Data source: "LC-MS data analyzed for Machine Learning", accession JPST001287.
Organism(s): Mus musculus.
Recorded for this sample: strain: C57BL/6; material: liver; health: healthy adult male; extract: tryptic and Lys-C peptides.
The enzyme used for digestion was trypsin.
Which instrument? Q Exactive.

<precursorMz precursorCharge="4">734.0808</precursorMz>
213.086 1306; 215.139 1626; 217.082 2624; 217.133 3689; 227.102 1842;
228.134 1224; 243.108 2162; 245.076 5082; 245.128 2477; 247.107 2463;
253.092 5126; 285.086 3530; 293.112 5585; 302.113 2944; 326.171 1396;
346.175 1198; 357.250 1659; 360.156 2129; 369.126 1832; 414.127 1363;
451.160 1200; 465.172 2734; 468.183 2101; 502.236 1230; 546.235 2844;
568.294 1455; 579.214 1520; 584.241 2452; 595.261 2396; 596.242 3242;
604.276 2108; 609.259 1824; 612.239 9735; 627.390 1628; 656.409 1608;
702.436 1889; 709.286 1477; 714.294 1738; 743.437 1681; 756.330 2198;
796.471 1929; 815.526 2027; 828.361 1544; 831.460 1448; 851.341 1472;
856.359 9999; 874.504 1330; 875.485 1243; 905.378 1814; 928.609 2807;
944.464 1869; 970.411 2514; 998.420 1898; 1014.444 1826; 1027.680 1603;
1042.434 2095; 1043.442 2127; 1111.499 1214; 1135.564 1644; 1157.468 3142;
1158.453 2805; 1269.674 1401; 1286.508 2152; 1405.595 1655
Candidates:
1) QAGNNQPFTLDDVQYMIFHTPFC[+119.0041]K (prob. 30%)
Measured neutral mass: 2932.294 Da
Fragment matches:
369.126  y2
714.294  y5
851.341  y6
998.420  y7
1111.499  y8
1405.595  y10
468.183  b5-NH3
595.261  b6-H2O
596.242  b6-NH3